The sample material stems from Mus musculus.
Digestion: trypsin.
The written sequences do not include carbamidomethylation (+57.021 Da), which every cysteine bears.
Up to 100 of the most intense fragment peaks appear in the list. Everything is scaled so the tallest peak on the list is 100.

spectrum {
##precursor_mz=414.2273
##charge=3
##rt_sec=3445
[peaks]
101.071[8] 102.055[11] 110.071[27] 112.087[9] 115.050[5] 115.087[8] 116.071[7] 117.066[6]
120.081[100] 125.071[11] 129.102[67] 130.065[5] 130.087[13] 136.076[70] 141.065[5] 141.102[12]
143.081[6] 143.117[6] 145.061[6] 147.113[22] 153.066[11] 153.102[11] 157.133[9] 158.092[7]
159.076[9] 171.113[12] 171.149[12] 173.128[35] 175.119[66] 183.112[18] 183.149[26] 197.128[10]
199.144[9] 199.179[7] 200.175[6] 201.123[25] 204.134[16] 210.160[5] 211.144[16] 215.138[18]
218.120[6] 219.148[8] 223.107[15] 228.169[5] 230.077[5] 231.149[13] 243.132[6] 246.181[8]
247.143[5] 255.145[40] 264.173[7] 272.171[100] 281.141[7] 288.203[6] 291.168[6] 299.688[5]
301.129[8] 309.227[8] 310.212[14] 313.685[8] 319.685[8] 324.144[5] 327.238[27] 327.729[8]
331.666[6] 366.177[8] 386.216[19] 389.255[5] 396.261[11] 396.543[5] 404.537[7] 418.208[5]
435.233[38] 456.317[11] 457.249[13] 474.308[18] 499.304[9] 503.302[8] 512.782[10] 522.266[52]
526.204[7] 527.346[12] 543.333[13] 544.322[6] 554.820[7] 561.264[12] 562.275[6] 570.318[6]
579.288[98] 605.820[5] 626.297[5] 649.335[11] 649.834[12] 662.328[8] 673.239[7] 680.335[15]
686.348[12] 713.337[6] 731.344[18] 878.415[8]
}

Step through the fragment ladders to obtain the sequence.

At charge 3+, a precursor m/z of 414.2273 gives a neutral mass of 1239.660 Da.

For the y series, read from the C-terminus and start from water plus a proton (19.018):
y1 175.119: +156.101 = R
y2 272.171: +97.052 = P
y3 435.233: +163.062 = Y
y4 522.266: +87.033 = S
y5 579.288: +57.022 = G
y6 680.335: +101.047 = T
Last y ion to MH+: 560.33 = an unassigned stretch

Reading the b ions from the N-terminus, with a proton (1.007) as the start:
b2 228.169: +227.162 = tentatively K + V, order unknown
b3 327.238: +99.069 = V
b4 474.308: +147.070 = F

From b 474.308, y 680.335 and the neutral mass: 87.03 = S

Reading, N- to C-terminus: [227.162]VFSTGSYPR (unresolved stretches are given as masses).

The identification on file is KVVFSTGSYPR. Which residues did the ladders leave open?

KV accounts for the 227.162 gap (calc. 227.163).
Total: 1239.661 Da calculated, 1239.660 Da from the precursor.

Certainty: confident, 99%
Fragment assignments:
mz,ion
120.081,imm F
272.171,y2
579.288,y5
136.076,imm Y
175.119,y1
522.266,y4
255.145,y2-NH3
435.233,y3
327.238,b3
474.308,b4
211.144,b2-NH3
680.335,y6
310.212,b3-NH3
543.333,b5-H2O
171.149,internal-VV-CO
112.087,imm R-NH3
199.144,internal-VV
159.076,internal-TG
219.148,internal-VF-CO
309.227,b3-H2O
662.328,y6-H2O
158.092,y1-NH3
281.141,y5-H2O²⁺
218.120,y3²⁺
331.666,y6-H2O²⁺
117.066,internal-GS-CO
200.175,a2
145.061,internal-GS
418.208,y3-NH3
228.169,b2
247.143,internal-VF
141.065,internal-TG-H2O
210.160,b2-H2O
Likely co-fragmented peptide: HWSDM(+15.99)LANPR, charge 3, m/z 414.86; its peaks: b2 324.144, y3 386.216, y4 457.249, b4 526.204, b5 673.239